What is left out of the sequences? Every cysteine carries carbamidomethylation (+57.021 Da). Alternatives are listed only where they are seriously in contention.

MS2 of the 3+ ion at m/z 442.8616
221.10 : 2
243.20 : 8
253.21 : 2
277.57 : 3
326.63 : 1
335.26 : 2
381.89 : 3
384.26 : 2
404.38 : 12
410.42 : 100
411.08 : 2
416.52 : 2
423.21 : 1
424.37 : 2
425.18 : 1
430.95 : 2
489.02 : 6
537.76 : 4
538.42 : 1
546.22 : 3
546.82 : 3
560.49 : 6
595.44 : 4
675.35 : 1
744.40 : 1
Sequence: HDGIHDS(+79.97)PRGR
Reliability: 99%
Calculated mass: 1325.5626 Da; Precursor mass error: +0.3 ppm
Ion assignments: 243.20 y4²⁺, 253.21 b2, 410.42 parent-H3PO4³⁺, 489.02 y9-H3PO4²⁺, 537.76 y9²⁺, 546.22 y10-H3PO4²⁺, 560.49 b5, 595.44 y10²⁺, 675.35 b6, 744.40 b7-H3PO4

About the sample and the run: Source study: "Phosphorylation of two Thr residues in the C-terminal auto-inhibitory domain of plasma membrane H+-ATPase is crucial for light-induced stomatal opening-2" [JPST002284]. Organism: Arabidopsis thaliana. Guard cell protoplasts, TCA precipitation, urea lysis, reduction/alkylation, Lys-C/trypsin digestion, HAMMOC titania phosphopeptide enrichment, nanoLC C18 (80 min gradient), LTQ-Orbitrap DDA. Conditions of this sample: material: guard cell protoplasts; extract: phosphopeptide enrichment (HAMMOC titania). Enzymatic digestion was performed using trypsin. The data come from LTQ Orbitrap. MS2 resolution: low (0.5 m/z tolerance).